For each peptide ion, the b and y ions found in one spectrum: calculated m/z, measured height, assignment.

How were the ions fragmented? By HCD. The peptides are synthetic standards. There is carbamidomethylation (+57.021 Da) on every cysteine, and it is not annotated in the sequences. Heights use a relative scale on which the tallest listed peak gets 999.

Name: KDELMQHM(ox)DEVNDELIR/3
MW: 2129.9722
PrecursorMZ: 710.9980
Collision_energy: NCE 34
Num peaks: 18
175.119 999 y1
244.129 122 b2
288.203 162 y2
401.287 122 y3
441.711 95 b7^2
486.256 54 b4
530.330 338 y4
572.742 81 b9^2
617.296 68 b5
637.263 54 b10^2
645.357 149 y5
693.820 122 y11^2
745.355 81 b6
759.400 405 y6
858.468 230 y7
944.432 81 y15^2
987.511 243 y8
1102.537 311 y9

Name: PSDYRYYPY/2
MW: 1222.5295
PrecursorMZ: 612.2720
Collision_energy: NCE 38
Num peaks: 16
182.081 40 y1
185.092 90 b2
279.134 999 y2
300.119 70 b3
310.145 140 b5^2
391.677 60 b6^2
442.197 80 y3
463.182 30 b4
473.209 40 b7^2
619.283 440 b5
761.362 190 y5
782.347 270 b6
924.425 939 y6
945.410 250 b7
1039.452 250 y7
1126.484 699 y8

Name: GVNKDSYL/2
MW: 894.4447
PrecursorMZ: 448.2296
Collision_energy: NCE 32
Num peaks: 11
132.102 879 y1
136.074 999 imm Y
157.097 340 b2
271.140 100 b3
295.165 90 y2
399.235 40 b4
514.262 110 b5
601.294 360 b6
625.319 150 y5
739.362 509 y6
764.357 170 b7

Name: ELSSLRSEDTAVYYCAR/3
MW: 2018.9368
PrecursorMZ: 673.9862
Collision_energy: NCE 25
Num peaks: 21
175.119 86 y1
243.134 57 b2
285.129 29 y4^2
366.660 143 y5^2
406.187 143 y3
416.195 57 y6^2
559.770 86 b10^2
569.250 542 y4
595.288 114 b11^2
644.823 29 b12^2
732.313 999 y5
745.838 57 y12^2
802.380 400 y13^2
831.382 371 y6
845.896 57 y14^2
889.412 628 y15^2
902.419 143 y7
1017.485 57 b9
1118.532 29 b10
1189.570 171 b11
1288.638 57 b12

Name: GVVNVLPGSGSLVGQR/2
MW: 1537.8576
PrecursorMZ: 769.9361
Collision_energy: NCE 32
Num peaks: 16
157.097 20 b2
175.119 10 y1
256.166 40 b3
360.199 30 y3
370.208 100 b4
469.277 100 b5
479.259 50 y10^2
535.801 20 y11^2
582.361 50 b6
716.405 20 y7
803.437 10 y8
860.458 40 y9
957.511 999 y10
1070.595 250 y11
1169.664 40 y12
1283.707 40 y13

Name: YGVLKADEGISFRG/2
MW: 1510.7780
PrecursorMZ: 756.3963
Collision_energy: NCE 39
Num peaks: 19
221.092 969 b2
232.140 50 y2
320.160 529 b3
379.209 70 y3
433.245 10 b4
466.241 140 y4
467.237 10 b9^2
540.278 140 y10^2
579.325 60 y5
596.820 20 y11^2
632.377 30 b6
636.346 450 y6
765.389 739 y7
880.416 420 y8
933.468 60 b9
951.453 999 y9
1079.548 549 y10
1192.632 210 y11
1348.722 20 y13

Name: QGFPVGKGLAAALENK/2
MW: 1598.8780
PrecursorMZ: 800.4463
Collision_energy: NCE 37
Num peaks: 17
147.113 723 y1
186.087 691 b2
261.156 999 y2
333.156 808 b3
390.198 234 y3
503.282 213 y4
536.311 42 y11^2
574.320 223 y5
634.372 128 y13^2
645.357 266 y6
716.394 223 y7
829.478 42 y8
886.499 446 y9
1014.594 53 y10
1071.616 446 y11
1170.684 64 y12
1267.737 308 y13

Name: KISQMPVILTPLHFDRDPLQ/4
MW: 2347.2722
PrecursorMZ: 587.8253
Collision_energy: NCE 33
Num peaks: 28
147.076 260 y1
242.186 20 b2
260.160 30 y2
294.662 20 b5^2
343.189 120 b6^2
357.213 80 y3
392.723 10 b7^2
457.277 230 b4
514.251 180 y8^2
570.793 30 y9^2
587.661 110 y15^3
588.317 999 b5
619.320 529 y10^2
628.341 50 y5
669.844 370 y11^2
685.370 30 b6
726.386 210 y12^2
743.368 60 y6
782.928 370 y13^2
784.439 380 b7
832.462 80 y14^2
880.988 70 y15^2
890.437 130 y7
897.523 60 b8
1027.496 90 y8
1140.580 20 y9
1237.632 90 y10
1338.680 10 y11

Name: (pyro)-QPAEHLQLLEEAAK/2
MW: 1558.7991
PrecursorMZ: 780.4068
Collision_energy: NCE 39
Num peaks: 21
147.113 500 y1
209.092 70 b2
218.150 460 y2
280.129 10 b3
289.187 300 y3
394.190 70 b7^2
409.172 20 b4
418.230 170 y4
450.732 40 b8^2
507.274 10 b9^2
546.231 999 b5
576.325 30 y10^2
659.315 460 b6
773.440 60 y7
787.373 799 b7
900.457 629 b8
1013.541 210 b9
1142.584 180 b10
1151.642 20 y10
1271.627 90 b11
1342.664 20 b12